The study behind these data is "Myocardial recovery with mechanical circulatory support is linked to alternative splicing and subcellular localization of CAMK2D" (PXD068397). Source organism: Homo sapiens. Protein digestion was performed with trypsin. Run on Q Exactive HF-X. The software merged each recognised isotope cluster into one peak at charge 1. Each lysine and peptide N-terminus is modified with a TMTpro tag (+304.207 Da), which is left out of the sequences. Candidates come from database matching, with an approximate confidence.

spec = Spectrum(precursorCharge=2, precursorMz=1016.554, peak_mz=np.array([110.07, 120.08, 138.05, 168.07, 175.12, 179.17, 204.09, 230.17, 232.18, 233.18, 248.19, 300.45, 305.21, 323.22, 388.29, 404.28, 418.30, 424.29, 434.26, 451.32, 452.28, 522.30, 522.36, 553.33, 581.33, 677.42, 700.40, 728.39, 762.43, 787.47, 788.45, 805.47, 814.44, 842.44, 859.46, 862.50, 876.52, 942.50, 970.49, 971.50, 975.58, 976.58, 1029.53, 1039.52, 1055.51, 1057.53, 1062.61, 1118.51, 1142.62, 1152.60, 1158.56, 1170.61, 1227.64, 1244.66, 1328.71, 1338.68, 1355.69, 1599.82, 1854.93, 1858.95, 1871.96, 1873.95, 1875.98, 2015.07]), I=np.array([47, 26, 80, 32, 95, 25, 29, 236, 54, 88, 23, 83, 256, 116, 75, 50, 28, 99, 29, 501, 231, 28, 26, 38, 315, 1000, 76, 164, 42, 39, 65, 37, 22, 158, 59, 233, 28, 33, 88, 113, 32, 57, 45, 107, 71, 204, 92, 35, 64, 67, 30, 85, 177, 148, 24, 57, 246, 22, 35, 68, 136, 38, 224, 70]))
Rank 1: FEFNQSLGQPEK
Probability correct: 99%
Modified residues: only the fixed ones
Molecular formula: C80[13C]14H144N18[15N]4O27
Share of listed intensity explained: 66%
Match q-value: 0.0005
Source protein: Ubiquitin carboxyl-terminal hydrolase 28 (USP28, Q96RU2)
Residues: 370-381
Observed mass: 2031.093 Da
Residues the ladder does not order: P10-E11
Marked peaks:
immonium F 120.08
tag ion 305.21
a1 424.29
y1 451.32
b1 452.28
a2 553.33
b2 581.33
y3 677.42
a3 700.40
b3 728.39
y4-H2O 787.47
y4-NH3 788.45
y4 805.47
a4 814.44
b4 842.44
y5 862.50
a5 942.50
b5 970.49
y6 975.58
a6 1029.53
b6-H2O 1039.52
b6 1057.53
y7 1062.61
a7 1142.62
b7-H2O 1152.60
b7 1170.61
b8 1227.64
b9-NH3 1338.68
b9 1355.69